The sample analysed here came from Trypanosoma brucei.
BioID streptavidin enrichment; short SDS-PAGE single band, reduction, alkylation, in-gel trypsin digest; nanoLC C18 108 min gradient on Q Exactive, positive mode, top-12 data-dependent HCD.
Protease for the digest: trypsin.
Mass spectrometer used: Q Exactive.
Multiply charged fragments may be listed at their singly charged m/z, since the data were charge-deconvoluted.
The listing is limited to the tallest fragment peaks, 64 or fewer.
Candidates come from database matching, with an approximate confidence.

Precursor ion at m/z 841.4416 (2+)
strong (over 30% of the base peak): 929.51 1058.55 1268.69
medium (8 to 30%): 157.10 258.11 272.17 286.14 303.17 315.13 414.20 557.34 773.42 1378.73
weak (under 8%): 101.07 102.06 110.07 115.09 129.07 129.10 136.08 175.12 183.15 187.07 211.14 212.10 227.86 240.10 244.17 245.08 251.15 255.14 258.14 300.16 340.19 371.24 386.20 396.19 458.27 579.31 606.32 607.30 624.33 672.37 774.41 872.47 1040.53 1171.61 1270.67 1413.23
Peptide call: VGEQPIEGVTDVSVPR
Match probability: 99%
Chemical formula: C72H120N20O26; Mass error: +0.2 ppm; Cleavages seen: 12 of 15; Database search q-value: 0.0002; Stretches of unproven order: V1-G2, P5-I6, G8-V9
Peak identities:
mz,ion
175.12,y1
272.17,y2
371.24,y3
458.27,y4
557.34,y5
672.37,y6
773.42,y7
929.51,y9
1058.55,y10
1268.69,y12
157.10,b2
286.14,b3
414.20,b4
624.33,b6
255.14,y2-17
1040.53,y10-18
1378.73,y13-18
396.19,b4-18
606.32,b6-18
129.10,a2
258.14,a3
386.20,a4
183.15,int(PI-28)
187.07,int(GE)
211.14,int(PI)
240.10,int(EQ-18)
258.11,int(EQ)
315.13,int(GEQ)
340.19,int(PIE)
101.07,Imm-Q
102.06,Imm-E